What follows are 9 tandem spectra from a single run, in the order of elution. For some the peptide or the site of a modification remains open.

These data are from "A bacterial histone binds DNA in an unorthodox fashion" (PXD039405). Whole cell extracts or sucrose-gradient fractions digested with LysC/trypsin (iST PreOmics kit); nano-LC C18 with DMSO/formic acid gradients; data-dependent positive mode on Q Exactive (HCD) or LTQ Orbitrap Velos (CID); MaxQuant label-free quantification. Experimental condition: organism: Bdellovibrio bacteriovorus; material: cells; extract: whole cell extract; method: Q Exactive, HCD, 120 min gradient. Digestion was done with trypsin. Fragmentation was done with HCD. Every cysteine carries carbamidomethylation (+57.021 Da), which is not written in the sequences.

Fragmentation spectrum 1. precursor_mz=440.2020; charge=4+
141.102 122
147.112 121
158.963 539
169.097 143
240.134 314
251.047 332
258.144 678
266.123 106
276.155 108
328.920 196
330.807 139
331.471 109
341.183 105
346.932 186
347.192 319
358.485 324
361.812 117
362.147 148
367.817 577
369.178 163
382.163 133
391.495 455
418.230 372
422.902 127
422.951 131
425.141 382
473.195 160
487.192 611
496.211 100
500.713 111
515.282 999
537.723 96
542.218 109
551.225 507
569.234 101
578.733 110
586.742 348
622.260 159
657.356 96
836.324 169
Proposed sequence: GDHDHHHHQAAPAAEK
Probability correct: 99%
Alternative assignments: none close
Theoretical neutral mass: 1756.7778 Da
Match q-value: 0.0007
Termini: one end was not made by the enzyme
Order not shown by the fragments: G1-D4
Matched peaks: y(5) 515.282; y(5)++ 258.144; b(8)++ 487.192; b(9)+++ 367.817; b(9)++ 551.225; b(10)+++ 391.495; b(4) 425.141; y(4) 418.230; b(10)++ 586.742; y(3) 347.192; internal-AAP 240.134; b(7) 836.324; internal-PAAE 369.178; b(11)++ 622.260; internal-AP 169.097; internal-AP-CO 141.102; y(1) 147.112; b(9)-H2O++ 542.218; y(2) 276.155; internal-HQ 266.123; y(7) 657.356

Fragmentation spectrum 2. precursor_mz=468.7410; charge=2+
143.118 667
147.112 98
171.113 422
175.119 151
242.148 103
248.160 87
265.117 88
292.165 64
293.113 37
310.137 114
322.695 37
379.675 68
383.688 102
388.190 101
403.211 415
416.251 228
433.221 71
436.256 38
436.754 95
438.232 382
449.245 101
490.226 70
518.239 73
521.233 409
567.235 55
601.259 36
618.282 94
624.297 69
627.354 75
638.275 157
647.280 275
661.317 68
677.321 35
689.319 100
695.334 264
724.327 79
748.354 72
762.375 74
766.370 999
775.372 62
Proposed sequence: AVAAADPATK + a sodium ion in place of a proton (+21.982 Da) (site open)
Probability correct: 90%
Alternative assignments: none close
Matched peaks: y(8) 766.370; a(2) 143.118; b(2) 171.113; b(6) 521.233; y(7) 695.334; y(4) 416.251; b(3) 242.148; y(8)++ 383.688; b(8) 689.319; y(1) 147.112; b(7) 618.282; y(2) 248.160; y(8)-H2O 748.354; y(9)++ 433.221; y(6) 624.297; y(7)-H2O 677.321

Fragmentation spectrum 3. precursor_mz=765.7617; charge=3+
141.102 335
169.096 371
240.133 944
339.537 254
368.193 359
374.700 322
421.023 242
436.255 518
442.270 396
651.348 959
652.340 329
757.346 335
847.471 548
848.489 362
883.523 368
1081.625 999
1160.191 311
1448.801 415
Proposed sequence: PAATAPAAPVPAAQPTPVVESKPK
Probability correct: 90%
Alternative assignments: none close
Theoretical neutral mass: 2294.2634 Da
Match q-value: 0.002
Order not shown by the fragments: P1-A2, T4-A8, P9-V10, P11-Q14, P15-T16, P17-K24
Matched peaks: y(10) 1081.625; b(8) 651.348; b(3) 240.133; b(10) 847.471; internal-PAAPV 436.255; y(14) 1448.801; y(8)++ 442.270; b(2) 169.096; y(8) 883.523; internal-PAAQ 368.193; a(2) 141.102

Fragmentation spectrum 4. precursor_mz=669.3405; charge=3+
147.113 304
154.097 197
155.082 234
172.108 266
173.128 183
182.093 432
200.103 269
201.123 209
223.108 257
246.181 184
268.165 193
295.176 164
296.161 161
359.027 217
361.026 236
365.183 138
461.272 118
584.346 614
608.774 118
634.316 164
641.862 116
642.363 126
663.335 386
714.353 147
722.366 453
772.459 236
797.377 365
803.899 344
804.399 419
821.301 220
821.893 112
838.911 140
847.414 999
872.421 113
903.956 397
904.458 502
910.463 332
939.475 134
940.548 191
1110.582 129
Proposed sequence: not identified

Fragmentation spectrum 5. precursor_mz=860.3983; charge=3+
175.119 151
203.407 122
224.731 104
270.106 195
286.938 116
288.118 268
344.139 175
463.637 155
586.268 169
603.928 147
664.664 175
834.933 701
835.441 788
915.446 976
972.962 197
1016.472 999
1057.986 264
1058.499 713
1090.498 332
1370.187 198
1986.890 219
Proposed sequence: ATDLM(ox)SDCPSEVN(deam)RDQLAEVGVR
Probability correct: 60%
Alternative assignments: ATDLM(ox)SDCPSEVNRDQ(deam)LAEVGVR 15%; something unlisted 25%
Matched peaks for the first candidate: y(18)++ 1016.472; y(16)++ 915.446; y(15)++ 835.441; b(3) 288.118; y(17)++ 972.962; b(3)-H2O 270.106; y(1) 175.119

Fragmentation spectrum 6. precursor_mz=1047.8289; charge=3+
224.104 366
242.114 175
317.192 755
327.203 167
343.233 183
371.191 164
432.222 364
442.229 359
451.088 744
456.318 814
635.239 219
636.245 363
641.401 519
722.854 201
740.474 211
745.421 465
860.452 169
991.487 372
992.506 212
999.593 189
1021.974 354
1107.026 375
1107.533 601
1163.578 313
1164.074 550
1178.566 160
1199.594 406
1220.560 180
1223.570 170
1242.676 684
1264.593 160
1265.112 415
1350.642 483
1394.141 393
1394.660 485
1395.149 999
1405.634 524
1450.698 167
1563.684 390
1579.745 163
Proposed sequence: not identified

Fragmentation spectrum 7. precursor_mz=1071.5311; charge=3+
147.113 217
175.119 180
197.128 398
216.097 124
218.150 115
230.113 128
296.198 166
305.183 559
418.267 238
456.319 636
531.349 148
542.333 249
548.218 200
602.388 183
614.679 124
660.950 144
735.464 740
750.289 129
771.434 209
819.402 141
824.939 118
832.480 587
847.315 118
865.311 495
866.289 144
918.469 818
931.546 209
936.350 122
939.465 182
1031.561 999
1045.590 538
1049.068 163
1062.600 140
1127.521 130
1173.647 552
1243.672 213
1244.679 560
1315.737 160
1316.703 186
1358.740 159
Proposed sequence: VPVVFTGAM(ox)IPMGFDDSDAAQNVTEALLSAK as its M+2 isotope
Probability correct: 99%
Alternative assignments: none close
Theoretical neutral mass: 3209.5625 Da
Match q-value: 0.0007
Order not shown by the fragments: V1-P2, V4-F5, T6-A8, P11-A19, T24-E25
Matched peaks: b(10) 1031.561; b(9) 918.469; y(8) 832.480; y(12) 1244.679; y(3) 305.183; y(11) 1173.647; y(10) 1045.590; b(2) 197.128; b(5) 542.333; y(4) 418.267; y(1) 147.113; b(8) 771.434; y(9) 931.546; internal-PMGFD 548.218; y(6) 602.388; b(3) 296.198; y(5) 531.349; internal-TGA 230.113; y(2) 218.150

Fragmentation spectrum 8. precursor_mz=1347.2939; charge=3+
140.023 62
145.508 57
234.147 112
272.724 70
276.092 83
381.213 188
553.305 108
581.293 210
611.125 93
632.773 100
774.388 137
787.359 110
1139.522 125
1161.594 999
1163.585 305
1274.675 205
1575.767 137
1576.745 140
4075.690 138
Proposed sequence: GYPVQDLAENCSFEEVAFLMYN(deam)GELPNAGQLAEFSK as its M+1 isotope
Probability correct: 40%
Alternative assignments: GYPVQDLAENCSFEEVAFLMYNGELPNAGQLAEFSK as its M+2 isotope 15%; something unlisted 45%
Matched peaks for the first candidate: y(11) 1161.594; y(5) 581.293; y(12) 1274.675; y(3) 381.213; y(15) 1575.767; y(2) 234.147

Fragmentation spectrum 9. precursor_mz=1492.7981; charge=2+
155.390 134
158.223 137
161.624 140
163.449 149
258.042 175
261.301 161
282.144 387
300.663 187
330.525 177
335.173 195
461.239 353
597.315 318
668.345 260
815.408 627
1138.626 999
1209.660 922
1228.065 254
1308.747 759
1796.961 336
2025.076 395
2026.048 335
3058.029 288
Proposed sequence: LSPTTPSYIVESDATIVAPLIFAYVMGK as its M+1 isotope
Probability correct: 90%
Alternative assignments: none close
Theoretical neutral mass: 2982.5664 Da
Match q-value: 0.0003
Order not shown by the fragments: L1-P6, S7-I16, P19-I21, A23-V25, M26-K28
Matched peaks: y(10) 1138.626; y(11) 1209.660; y(12) 1308.747; y(7) 815.408; internal-PSYI 461.239; b(6) 597.315; y(6) 668.345; y(3) 335.173